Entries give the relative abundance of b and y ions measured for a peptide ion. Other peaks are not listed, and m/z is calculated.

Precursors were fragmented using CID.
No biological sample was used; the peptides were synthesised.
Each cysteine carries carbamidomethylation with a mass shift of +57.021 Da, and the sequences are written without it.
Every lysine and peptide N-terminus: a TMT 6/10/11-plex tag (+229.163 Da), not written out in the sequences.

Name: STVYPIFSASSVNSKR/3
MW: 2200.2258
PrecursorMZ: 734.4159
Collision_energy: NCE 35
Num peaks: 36
310.21 2 y3(2+)
317.20 9 b1
367.23 4 y4(2+)
416.76 4 y5(2+)
418.25 18 b2
460.28 8 y6(2+)
503.80 8 y7(2+)
517.32 45 b3
532.38 4 y2
539.31 6 y8(2+)
582.83 14 y9(2+)
619.41 7 y3
656.36 28 y10(2+)
680.38 100 b4
712.91 73 y11(2+)
761.43 98 y12(2+)
777.43 7 b5
832.52 12 y5
842.96 71 y13(2+)
890.52 50 b6
892.50 28 y14(2+)
919.55 14 y6
943.02 37 y15(2+)
1006.58 26 y7
1014.06 47 b15(2+)
1037.59 10 b7
1077.62 11 y8
1124.62 5 b8
1164.65 19 y9
1195.66 3 b9
1282.69 2 b10
1311.72 17 y10
1369.72 1 b11
1424.81 2 y11
1521.86 15 y12
1684.92 2 y13

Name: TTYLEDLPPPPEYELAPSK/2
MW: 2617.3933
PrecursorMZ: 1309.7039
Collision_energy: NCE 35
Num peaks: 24
432.27 2 b2
560.36 18 y3
595.33 6 b3
631.40 5 y4
680.37 3 y10(2+)
708.41 8 b4
728.90 1 y11(2+)
744.48 3 y5
777.42 6 y12(2+)
837.46 10 b5
873.52 2 y6
952.48 100 b6
1036.59 5 y7
1065.57 85 b7
1162.62 16 b8
1259.67 2 b9
1262.68 4 y9
1359.74 17 y10
1456.79 22 y11
1553.84 93 y12
1666.93 13 y13
1781.95 2 y14
1910.99 1 y15
1988.01 1 b15

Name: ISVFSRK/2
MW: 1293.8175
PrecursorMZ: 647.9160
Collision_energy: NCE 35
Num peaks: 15
343.25 45 b1
376.28 100 y1
430.29 31 b2
433.28 4 y5(2+)
460.28 13 b6(2+)
476.79 7 y6(2+)
529.35 25 b3
532.38 7 y2
619.41 17 y3
676.42 18 b4
763.46 11 b5
766.48 30 y4
865.55 18 y5
919.56 67 b6
952.58 94 y6

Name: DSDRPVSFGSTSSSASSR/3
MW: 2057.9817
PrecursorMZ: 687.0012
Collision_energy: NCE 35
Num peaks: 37
254.13 1 y5(2+)
262.15 2 y2
345.20 11 b1
349.18 2 y3
352.18 15 b4(2+)
420.22 6 y4
432.23 3 b2
450.24 3 b6(2+)
463.71 1 y10(2+)
493.76 6 b7(2+)
507.25 6 y5
547.26 50 b3
567.29 8 b8(2+)
580.76 2 y12(2+)
594.28 13 y6
595.80 9 b9(2+)
630.30 8 y13(2+)
639.32 10 b10(2+)
678.82 3 y14(2+)
689.84 2 b11(2+)
703.36 2 b4
733.36 12 b12(2+)
756.87 100 y15(2+)
776.88 11 b13(2+)
782.36 12 y8
814.39 5 y16(2+)
820.39 18 b14(2+)
855.91 23 b15(2+)
857.90 58 y17(2+)
869.40 10 y9
899.48 10 b6
926.42 26 y10
942.94 16 b17(2+)
1073.49 11 y11
1160.52 11 y12
1259.59 2 y13
1356.64 16 y14

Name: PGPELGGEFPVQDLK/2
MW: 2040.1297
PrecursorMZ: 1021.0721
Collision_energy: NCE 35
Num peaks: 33
376.28 24 y1
384.24 8 b2
481.30 2 b3
489.36 90 y2
602.84 1 y8(2+)
604.39 18 y3
610.34 41 b4
659.86 1 y10(2+)
716.41 1 y11(2+)
723.42 26 b5
732.45 16 y4
780.45 14 b6
780.93 4 y12(2+)
829.45 2 y13(2+)
831.51 3 y5
837.47 7 b7
857.96 2 y14(2+)
928.57 47 y6
966.51 48 b8
1075.63 30 y7
1113.58 47 b9
1204.68 5 y8
1210.63 4 b10
1261.70 15 y9
1309.70 14 b11
1318.72 33 y10
1431.80 22 y11
1437.76 17 b12
1552.78 100 b13
1560.85 2 y12
1657.90 13 y13
1665.87 19 b14
1714.92 4 y14

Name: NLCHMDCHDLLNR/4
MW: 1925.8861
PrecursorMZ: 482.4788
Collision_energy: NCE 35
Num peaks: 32
175.12 3 y1
201.63 2 y3(2+)
256.48 2 y6(3+)
289.16 4 y2
344.21 4 b1
377.70 13 b4(2+)
384.21 7 y6(2+)
402.25 20 y3
433.19 12 b8(3+)
437.53 13 y10(3+)
443.22 7 b5(2+)
457.30 9 b2
464.23 56 y7(2+)
471.53 100 b9(3+)
490.87 1 y11(3+)
500.73 46 b6(2+)
509.22 16 b10(3+)
515.33 26 y4
521.74 12 y8(2+)
528.57 4 y12(3+)
546.92 9 b11(3+)
580.75 9 b7(2+)
584.93 3 b12(3+)
587.26 23 y9(2+)
617.33 16 b3
630.36 23 y5
649.28 3 b8(2+)
655.79 17 y10(2+)
706.79 7 b9(2+)
754.39 3 b4
763.33 1 b10(2+)
767.42 1 y6

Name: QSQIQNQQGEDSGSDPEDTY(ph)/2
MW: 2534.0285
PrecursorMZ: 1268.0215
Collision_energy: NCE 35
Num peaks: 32
358.23 2 b1
363.10 4 y2
445.26 3 b2
478.12 8 y3
573.32 16 b3
607.16 3 y4
686.40 57 b4
704.22 100 y5
814.46 42 b5
819.24 37 y6
906.28 8 y7
928.50 28 b6
963.30 27 y8
1050.33 25 y9
1056.56 46 b7
1165.36 36 y10
1184.62 84 b8
1241.64 25 b9
1294.40 3 y11
1351.42 50 y12
1370.69 63 b10
1479.48 20 y13
1485.71 28 b11
1572.75 34 b12
1607.54 11 y14
1629.77 11 b13
1716.80 36 b14
1721.58 23 y15
1831.83 74 b15
1849.64 8 y16
1928.88 2 b16
1962.72 3 y17

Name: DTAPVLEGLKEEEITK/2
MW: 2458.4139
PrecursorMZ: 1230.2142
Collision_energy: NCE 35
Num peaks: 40
345.20 2 b1
376.28 15 y1
446.24 7 b2
477.32 13 y2
517.28 18 b3
590.41 13 y3
614.33 5 b4
713.40 17 b5
719.45 10 y4
724.44 1 y8(2+)
741.95 3 b10(2+)
752.95 15 y9(2+)
806.47 3 b11(2+)
817.47 5 y10(2+)
826.49 15 b6
848.49 11 y5
870.99 2 b12(2+)
874.02 9 y11(2+)
923.55 2 y12(2+)
935.51 11 b13(2+)
955.53 32 b7
972.08 57 y13(2+)
977.54 15 y6
992.06 5 b14(2+)
1007.60 14 y14(2+)
1012.55 13 b8
1042.58 5 b15(2+)
1058.12 100 y15(2+)
1125.64 10 b9
1334.79 17 y7
1447.88 7 y8
1482.89 12 b10
1504.90 48 y9
1611.94 11 b11
1633.94 14 y10
1740.98 6 b12
1747.03 11 y11
1870.02 10 b13
1943.15 13 y13
1983.11 3 b14

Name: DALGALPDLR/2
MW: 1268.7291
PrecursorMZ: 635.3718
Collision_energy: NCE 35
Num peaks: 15
288.20 86 y2
345.20 6 b1
416.23 5 b2
500.28 2 y4
529.32 7 b3
586.34 4 b4
613.37 2 y5
657.38 12 b5
684.40 1 y6
741.43 6 y7
770.46 25 b6
854.51 3 y8
925.55 5 y9
982.54 100 b8
1095.62 2 b9

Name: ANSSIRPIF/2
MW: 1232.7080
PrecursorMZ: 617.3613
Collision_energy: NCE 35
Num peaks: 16
279.17 2 y2
301.21 8 b1
376.22 11 y3
415.25 8 b2
429.75 100 b6(2+)
478.28 11 b7(2+)
502.28 7 b3
532.32 6 y4
534.82 64 b8(2+)
589.31 26 b4
645.41 6 y5
702.40 25 b5
732.44 7 y6
819.47 11 y7
858.50 15 b6
933.52 22 y8